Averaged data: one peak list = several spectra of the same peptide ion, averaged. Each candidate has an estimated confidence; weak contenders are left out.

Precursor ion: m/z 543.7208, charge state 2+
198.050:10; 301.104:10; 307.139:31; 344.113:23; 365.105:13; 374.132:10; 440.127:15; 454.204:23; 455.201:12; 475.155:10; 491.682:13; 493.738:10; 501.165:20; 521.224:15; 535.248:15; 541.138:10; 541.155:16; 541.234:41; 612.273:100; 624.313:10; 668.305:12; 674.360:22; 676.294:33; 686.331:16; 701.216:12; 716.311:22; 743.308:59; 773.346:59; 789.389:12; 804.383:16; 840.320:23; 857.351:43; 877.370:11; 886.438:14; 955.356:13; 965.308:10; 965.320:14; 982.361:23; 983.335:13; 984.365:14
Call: NDNMASFC(cam)K - firm
Modified residues: carbamidomethylation on C8
Molecular formula: C43H67N13O16S2
Monoisotopic mass: 1085.4270 Da
Bonds covered: 6 of 8
Fragment annotation: 307.139: y2+, 344.113: b3+, 454.204: y3+, 455.201: y3+ isotope, 475.155: b4+, 541.234: y4+, 612.273: y5+, 743.308: y6+, 840.320: y7-NH3+, 857.351: y7+, 955.356: y8-NH3+

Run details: organism=Zea mays. Peptide fragmentation: CID.